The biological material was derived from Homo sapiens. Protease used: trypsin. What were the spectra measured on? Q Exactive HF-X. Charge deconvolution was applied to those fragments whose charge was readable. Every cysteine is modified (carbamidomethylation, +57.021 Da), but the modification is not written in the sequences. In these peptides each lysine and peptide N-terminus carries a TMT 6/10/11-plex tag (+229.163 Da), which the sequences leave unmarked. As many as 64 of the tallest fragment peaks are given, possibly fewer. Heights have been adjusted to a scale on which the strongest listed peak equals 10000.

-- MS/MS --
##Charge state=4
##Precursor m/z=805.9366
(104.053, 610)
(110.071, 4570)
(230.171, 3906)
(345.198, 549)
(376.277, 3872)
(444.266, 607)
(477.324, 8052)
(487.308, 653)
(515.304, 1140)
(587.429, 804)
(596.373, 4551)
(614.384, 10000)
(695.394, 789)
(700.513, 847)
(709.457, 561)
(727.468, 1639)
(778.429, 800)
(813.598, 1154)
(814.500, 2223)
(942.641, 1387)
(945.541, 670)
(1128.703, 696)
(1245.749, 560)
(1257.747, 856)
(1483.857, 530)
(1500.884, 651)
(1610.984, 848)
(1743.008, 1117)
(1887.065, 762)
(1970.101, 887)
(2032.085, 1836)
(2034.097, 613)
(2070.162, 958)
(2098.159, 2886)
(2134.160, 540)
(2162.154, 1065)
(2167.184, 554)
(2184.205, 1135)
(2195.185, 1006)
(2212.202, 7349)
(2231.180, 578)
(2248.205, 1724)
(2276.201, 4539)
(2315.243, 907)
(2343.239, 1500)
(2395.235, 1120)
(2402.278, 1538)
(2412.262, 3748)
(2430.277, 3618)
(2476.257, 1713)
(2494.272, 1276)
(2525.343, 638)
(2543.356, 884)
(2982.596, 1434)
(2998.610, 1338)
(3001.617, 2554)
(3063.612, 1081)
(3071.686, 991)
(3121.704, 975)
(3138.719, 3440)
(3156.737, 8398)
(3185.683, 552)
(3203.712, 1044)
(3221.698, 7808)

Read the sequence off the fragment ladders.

The precursor ion at m/z 805.9366 carries charge 4+, so its neutral mass is 3219.717 Da.

Start at 19.018 (water plus a proton) and follow the y series from the C-terminus:
y1 376.277: +357.259 = K(+229.16)
y2 477.324: +101.047 = T
y3 614.384: +137.060 = H
y4 727.468: +113.084 = L/I
y5 814.500: +87.032 = S
y6 945.541: +131.041 = M
Step from the last y ion to MH+: 2275.18 = an unread stretch

b series, N-terminal residue first, counted from a proton (1.007):
b1 587.429: +586.422 = K(+229.16) with the terminal +229.16
b2 700.513: +113.084 = L/I
b3 813.598: +113.085 = L/I
b4 942.641: +129.043 = E
b? 1128.703: +186.062 = a gap, perhaps W, or A + D, or E + G
b? 1257.747: +129.044 = E
b? 1500.884: +243.137 = a gap, perhaps R + S
b? 1743.008: +242.124 = a gap, perhaps E + L/I
b? 1887.065: +144.057 = a gap, perhaps G + S
b? 2034.097: +147.032 = M(+15.99)
b? 2162.154: +128.057 = Q
b? 2276.201: +114.047 = N
b? 2494.272: +218.071 = a gap, perhaps A + M(+15.99), or M + S

These steps get as far as KLLE(186.062 Da)E(243.137 Da)(242.124 Da)(144.057 Da)M[Oxidation]QNMSLHTK, leaving the gaps open. Mass does not tell L from I, so L stands for either.

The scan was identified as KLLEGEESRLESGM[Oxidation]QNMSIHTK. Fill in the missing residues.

GE accounts for the 186.062 gap (calc. 186.064).
SR accounts for the 243.137 gap (calc. 243.133).
LE accounts for the 242.124 gap (calc. 242.127).
SG accounts for the 144.057 gap (calc. 144.053).
Peptide mass: 3219.720 Da (calculated).

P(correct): 0.95
Annotation:
104.053 → immonium M
110.071 → immonium H
230.171 → tag ion
376.277 → y1
477.324 → y2
587.429 → b1
596.373 → y3-H2O
614.384 → y3
700.513 → b2
709.457 → y4-H2O
727.468 → y4
813.598 → b3
814.500 → y5
942.641 → b4
945.541 → y6
1128.703 → b6
1257.747 → b7
1483.857 → b9-NH3
1500.884 → b9
1743.008 → b11
1887.065 → b13
1970.101 → b14-CH4SO
2034.097 → b14
2098.159 → b15-CH4SO
2134.160 → a15
2162.154 → b15
2212.202 → b16-CH4SO
2248.205 → a16
2276.201 → b16
2343.239 → b17-CH4SO
2430.277 → b18-CH4SO
2476.257 → b18-H2O
2494.272 → b18
2543.356 → b19-CH4SO